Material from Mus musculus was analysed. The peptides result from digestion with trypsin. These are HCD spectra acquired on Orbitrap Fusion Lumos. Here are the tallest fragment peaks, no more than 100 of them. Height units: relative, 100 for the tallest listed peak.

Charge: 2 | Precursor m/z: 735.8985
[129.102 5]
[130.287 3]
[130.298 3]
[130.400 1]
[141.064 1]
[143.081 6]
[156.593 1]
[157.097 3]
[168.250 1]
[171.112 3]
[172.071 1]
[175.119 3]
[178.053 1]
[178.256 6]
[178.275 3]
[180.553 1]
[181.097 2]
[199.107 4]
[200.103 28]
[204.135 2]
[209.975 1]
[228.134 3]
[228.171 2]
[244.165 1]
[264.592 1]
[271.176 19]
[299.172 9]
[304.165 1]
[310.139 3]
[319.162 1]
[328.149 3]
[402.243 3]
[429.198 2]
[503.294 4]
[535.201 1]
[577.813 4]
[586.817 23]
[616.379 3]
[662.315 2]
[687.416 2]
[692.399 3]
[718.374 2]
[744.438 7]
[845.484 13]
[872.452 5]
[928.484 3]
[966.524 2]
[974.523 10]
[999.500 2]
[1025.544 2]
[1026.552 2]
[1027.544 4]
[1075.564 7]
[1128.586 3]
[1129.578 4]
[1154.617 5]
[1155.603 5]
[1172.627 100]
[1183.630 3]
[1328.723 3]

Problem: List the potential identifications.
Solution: [Carbamyl]-VGVPTETGALTLNR
Posterior probability: 90%

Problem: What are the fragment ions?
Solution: 1172.627 (y11) | 200.103 (b2) | 586.817 (y11^2+) | 271.176 (a3) | 845.484 (y8) | 974.523 (y9) | 299.172 (b3) | 1075.564 (y10) | 744.438 (y7) | 143.081 (b1) | 1154.617 (y11-H2O) | 129.102 (internal GV-CO) | 1155.603 (y11-NH3) | 503.294 (y4) | 577.813 (y11-H2O^2+) | 199.107 (internal PT) | 171.112 (internal PT-CO) | 616.379 (y5) | 1328.723 (y13) | 310.139 (internal PTE-H2O) | 175.119 (y1) | 157.097 (internal GV) | 328.149 (internal PTE) | 228.134 (internal LN) | 402.243 (y3) | 429.198 (internal PTET) | 687.416 (y6) | 181.097 (internal PT-H2O)

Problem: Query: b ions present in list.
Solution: b1, b2 and b3.